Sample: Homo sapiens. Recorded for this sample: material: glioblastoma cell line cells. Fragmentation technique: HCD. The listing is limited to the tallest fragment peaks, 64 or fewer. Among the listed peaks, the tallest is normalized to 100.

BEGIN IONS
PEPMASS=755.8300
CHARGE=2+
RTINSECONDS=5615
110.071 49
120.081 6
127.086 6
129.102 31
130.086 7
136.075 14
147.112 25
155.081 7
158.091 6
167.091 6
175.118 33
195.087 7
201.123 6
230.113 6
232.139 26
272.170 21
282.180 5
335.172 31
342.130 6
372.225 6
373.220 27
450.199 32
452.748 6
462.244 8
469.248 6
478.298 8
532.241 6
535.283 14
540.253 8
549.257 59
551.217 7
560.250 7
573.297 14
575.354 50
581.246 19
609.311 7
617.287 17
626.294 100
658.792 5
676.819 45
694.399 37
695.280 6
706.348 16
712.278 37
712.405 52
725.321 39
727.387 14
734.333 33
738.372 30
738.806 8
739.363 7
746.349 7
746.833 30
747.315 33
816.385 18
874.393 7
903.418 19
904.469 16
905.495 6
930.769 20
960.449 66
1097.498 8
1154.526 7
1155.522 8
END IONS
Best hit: [+43.0058]-DTPGHGSGWAETPR
ID confidence: 90%
Modified residues: carbamylation on the N-terminus
Molecular formula: C63H91N21O23
Precursor error: -9.4 ppm
Share of listed intensity explained: 48%
From protein: Splicing factor 3B subunit 1 (SF3B1, O75533)
Position in protein: 302-315
Species: Homo sapiens
Measured neutral mass: 1509.645 Da
Order not fixed by the main ion series: G8-W9, A10-E11
Fragment assignments:
110.071  imm(H)
127.086  internal PG-28
155.081  internal PG
158.091  y1-17
167.091  internal GH-28
175.118  y1
195.087  internal GH
272.170  y2
373.220  y3
540.253  y10-18^2
549.257  y10^2
551.217  b5
573.297  y5
617.287  y12-18^2
626.294  y12^2
676.819  y13^2
695.280  b7
746.833  precursor-18^2
747.315  precursor-17^2
816.385  y7
903.418  y8
960.449  y9
1097.498  y10
1154.526  y11
1155.522  y11+i